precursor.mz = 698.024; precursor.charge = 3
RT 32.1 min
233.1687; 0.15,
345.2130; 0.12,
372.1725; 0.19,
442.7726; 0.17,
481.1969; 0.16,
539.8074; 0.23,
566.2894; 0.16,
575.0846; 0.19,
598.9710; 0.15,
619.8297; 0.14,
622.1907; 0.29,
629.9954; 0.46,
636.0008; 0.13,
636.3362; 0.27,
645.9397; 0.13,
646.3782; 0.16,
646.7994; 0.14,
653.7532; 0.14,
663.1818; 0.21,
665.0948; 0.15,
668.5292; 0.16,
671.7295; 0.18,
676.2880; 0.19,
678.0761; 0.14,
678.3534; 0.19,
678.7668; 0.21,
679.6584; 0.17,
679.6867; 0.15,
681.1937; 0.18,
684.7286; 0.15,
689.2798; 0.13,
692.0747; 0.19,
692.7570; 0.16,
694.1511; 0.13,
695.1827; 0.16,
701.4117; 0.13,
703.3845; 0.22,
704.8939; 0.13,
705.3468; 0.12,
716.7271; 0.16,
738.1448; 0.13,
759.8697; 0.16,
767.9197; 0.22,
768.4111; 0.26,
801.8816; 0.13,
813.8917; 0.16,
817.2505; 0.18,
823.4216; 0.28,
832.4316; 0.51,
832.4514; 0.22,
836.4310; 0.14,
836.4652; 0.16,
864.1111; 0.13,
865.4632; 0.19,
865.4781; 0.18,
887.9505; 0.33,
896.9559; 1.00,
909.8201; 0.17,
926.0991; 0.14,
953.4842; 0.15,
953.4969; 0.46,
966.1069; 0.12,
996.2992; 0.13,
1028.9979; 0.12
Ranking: {"DALEEEDNVLVLKKSNFE": "highly likely"}
PTMs: none
Formula: C91H146N22O34
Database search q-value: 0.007
From protein: Protein disulfide-isomerase (P4hb, P09103)
Organism: Mus musculus
Ions assigned:
233.1687; 0.15 (n/a),
345.2130; 0.12 (n/a),
372.1725; 0.19 (n/a),
442.7726; 0.17 (n/a),
481.1969; 0.16 (n/a),
539.8074; 0.23 (n/a),
566.2894; 0.16 (n/a),
575.0846; 0.19 (n/a),
598.9710; 0.15 (n/a),
619.8297; 0.14 (n/a),
622.1907; 0.29 (n/a),
629.9954; 0.46 (n/a),
636.0008; 0.13 (y16 3+),
636.3362; 0.27 (y16 3+ iso1),
645.9397; 0.13 (n/a),
646.3782; 0.16 (n/a),
646.7994; 0.14 (n/a),
653.7532; 0.14 (n/a),
663.1818; 0.21 (n/a),
665.0948; 0.15 (n/a),
668.5292; 0.16 (n/a),
671.7295; 0.18 (n/a),
676.2880; 0.19 (n/a),
678.0761; 0.14 (n/a),
678.3534; 0.19 (n/a),
678.7668; 0.21 (n/a),
679.6584; 0.17 (n/a),
679.6867; 0.15 (n/a),
681.1937; 0.18 (n/a),
684.7286; 0.15 (n/a),
689.2798; 0.13 (n/a),
692.0747; 0.19 (n/a),
692.7570; 0.16 (n/a),
694.1511; 0.13 (n/a),
695.1827; 0.16 (n/a),
701.4117; 0.13 (n/a),
703.3845; 0.22 (y12 2+),
704.8939; 0.13 (n/a),
705.3468; 0.12 (n/a),
716.7271; 0.16 (n/a),
738.1448; 0.13 (n/a),
759.8697; 0.16 (n/a),
767.9197; 0.22 (y13 2+),
768.4111; 0.26 (n/a),
801.8816; 0.13 (n/a),
813.8917; 0.16 (n/a),
817.2505; 0.18 (n/a),
823.4216; 0.28 (y14-H2O 2+),
832.4316; 0.51 (y14 2+),
832.4514; 0.22 (n/a),
836.4310; 0.14 (n/a),
836.4652; 0.16 (n/a),
864.1111; 0.13 (n/a),
865.4632; 0.19 (n/a),
865.4781; 0.18 (y7),
887.9505; 0.33 (y15-H2O 2+),
896.9559; 1.00 (y15 2+),
909.8201; 0.17 (n/a),
926.0991; 0.14 (n/a),
953.4842; 0.15 (n/a),
953.4969; 0.46 (y16 2+),
966.1069; 0.12 (n/a),
996.2992; 0.13 (n/a),
1028.9979; 0.12 (n/a)

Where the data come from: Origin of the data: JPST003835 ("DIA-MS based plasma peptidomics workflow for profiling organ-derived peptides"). Origin (species): Mus musculus. The study builds a DIA-MS peptidomics workflow for mouse plasma, using organ-derived peptides to make empirical spectral libraries. Peptide extracts from plasma and eleven organs were acquired by DDA and DIA, used to build libraries, and then applied to plasma DIA data. Experimental condition: material: liver; extract: endogenous peptide extract. Was there a digestion step? No, the peptides were measured without protease treatment. What were the spectra measured on? timsTOF HT.